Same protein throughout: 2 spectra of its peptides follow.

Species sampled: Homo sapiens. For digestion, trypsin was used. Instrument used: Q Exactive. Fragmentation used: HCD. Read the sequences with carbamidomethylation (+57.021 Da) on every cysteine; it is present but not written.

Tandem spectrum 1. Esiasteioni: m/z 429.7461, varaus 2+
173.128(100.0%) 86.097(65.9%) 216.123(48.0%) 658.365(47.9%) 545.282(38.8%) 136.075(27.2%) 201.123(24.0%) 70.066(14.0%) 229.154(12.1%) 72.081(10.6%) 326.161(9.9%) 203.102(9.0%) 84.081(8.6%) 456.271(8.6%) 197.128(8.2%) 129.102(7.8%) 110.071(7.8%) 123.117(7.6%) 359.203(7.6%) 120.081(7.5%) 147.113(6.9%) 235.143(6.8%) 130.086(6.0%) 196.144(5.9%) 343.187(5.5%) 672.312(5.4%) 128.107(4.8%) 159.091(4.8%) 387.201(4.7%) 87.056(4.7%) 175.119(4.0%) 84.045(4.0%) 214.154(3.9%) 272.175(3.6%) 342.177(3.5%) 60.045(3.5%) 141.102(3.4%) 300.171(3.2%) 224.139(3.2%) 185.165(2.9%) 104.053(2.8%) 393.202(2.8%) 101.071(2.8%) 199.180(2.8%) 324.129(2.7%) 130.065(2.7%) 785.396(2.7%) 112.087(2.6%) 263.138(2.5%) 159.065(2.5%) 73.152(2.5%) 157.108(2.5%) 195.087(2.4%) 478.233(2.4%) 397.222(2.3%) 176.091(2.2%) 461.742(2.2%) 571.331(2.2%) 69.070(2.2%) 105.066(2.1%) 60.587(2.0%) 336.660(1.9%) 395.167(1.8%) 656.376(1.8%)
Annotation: 60.045 (a1); 70.066 (imm(P)); 86.097 (imm(L/I)); 112.087 (imm(R-NH3)); 159.091 (imm(W)); 173.128 (a2); 201.123 (b2); 203.102 (y2); 272.175 (IW-CO internal); 300.171 (IW internal); 342.177 (y3-NH3); 343.187 (WR internal); 359.203 (y3); 456.271 (IWR internal); 545.282 (y4); 658.365 (y5)
ID: SIIWRPS (confidence 90%)

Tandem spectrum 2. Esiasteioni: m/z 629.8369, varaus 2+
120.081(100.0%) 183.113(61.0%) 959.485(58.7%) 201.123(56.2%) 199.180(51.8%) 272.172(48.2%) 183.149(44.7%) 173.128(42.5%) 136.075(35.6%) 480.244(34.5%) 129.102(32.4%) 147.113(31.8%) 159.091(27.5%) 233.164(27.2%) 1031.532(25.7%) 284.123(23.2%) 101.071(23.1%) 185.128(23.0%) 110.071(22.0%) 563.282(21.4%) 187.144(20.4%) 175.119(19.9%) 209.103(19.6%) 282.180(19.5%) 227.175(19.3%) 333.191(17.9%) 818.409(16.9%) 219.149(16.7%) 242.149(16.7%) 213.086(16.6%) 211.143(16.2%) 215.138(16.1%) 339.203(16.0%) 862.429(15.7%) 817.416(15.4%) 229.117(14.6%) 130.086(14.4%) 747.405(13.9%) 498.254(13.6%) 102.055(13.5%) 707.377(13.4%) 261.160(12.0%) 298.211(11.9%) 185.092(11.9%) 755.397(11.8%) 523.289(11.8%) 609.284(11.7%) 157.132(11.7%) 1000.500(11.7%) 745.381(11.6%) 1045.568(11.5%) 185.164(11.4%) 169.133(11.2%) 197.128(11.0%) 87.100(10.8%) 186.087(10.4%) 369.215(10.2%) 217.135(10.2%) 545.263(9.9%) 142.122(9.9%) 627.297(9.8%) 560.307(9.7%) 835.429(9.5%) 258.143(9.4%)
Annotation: 102.055 (imm(E)); 129.102 (y1-H2O); 130.086 (y1-NH3); 147.113 (y1); 159.091 (imm(W)); 173.128 (a2); 183.113 (b2-H2O); 201.123 (b2); 282.180 (b3-H2O); 284.123 (PDA internal); 333.191 (y2); 480.244 (y8++); 498.254 (PDAIT internal); 563.282 (y4); 627.297 (PDAITE internal); 747.405 (y6); 862.429 (y7); 959.485 (y8)
ID: VTVPDAITEWK (confidence 99%)

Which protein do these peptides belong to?
Alpha-2-macroglobulin-like protein 1 (A2ML1, A8K2U0).

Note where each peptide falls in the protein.
SIIWRPS (658-664), VTVPDAITEWK (754-764).

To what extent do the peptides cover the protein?
The coverage comes to 18 of 1454 residues, or 1%.